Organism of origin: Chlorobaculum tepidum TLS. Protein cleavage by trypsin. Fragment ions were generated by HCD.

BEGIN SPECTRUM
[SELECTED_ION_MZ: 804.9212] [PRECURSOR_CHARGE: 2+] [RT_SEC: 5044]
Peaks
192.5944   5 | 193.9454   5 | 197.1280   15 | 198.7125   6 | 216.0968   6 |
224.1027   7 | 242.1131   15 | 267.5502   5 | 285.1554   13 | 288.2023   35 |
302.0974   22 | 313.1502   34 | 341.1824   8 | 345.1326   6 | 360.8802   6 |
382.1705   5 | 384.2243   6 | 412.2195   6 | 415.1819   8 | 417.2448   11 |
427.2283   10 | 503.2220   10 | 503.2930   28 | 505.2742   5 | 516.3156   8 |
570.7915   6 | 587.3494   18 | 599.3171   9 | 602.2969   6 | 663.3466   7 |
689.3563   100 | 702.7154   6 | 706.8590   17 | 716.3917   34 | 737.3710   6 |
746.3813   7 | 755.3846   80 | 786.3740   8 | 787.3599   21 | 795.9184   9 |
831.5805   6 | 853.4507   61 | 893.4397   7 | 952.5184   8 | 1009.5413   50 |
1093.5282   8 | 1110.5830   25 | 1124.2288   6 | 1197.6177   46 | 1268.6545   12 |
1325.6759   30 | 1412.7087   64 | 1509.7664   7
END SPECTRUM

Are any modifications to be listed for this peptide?
None.

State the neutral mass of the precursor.
From (m/z − 1.00728) × 2 we get 1607.828 Da.

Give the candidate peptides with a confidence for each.
VPSGASTGVHEAVELR (99%)

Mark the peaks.
288.2023 y2 | 417.2448 y3 | 516.3156 y4 | 587.3494 y5 | 716.3917 y6 | 853.4507 y7 | 952.5184 y8 | 1009.5413 y9 | 505.2742 y9^2 | 1110.5830 y10 | 1197.6177 y11 | 599.3171 y11^2 | 1268.6545 y12 | 1325.6759 y13 | 663.3466 y13^2 | 1412.7087 y14 | 706.8590 y14^2 | 1509.7664 y15 | 755.3846 y15^2 | 197.1280 b2 | 341.1824 b4 | 412.2195 b5 | 893.4397 b10 | 1093.5282 b12 | 746.3813 y15-H2O^2 | 384.2243 a5 | 795.9184 precursor-H2O^2 | 216.0968 int. SGA | 224.1027 int. PSG-H2O | 242.1131 int. PSG | 313.1502 int. PSGA

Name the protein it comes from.
Enolase 2 (eno2, Q8KG25), residues 36 to 51.

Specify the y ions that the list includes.
y2, y3, y4, y5, y6, y7, y8, y9, y10, y11, y12, y13, y14 and y15.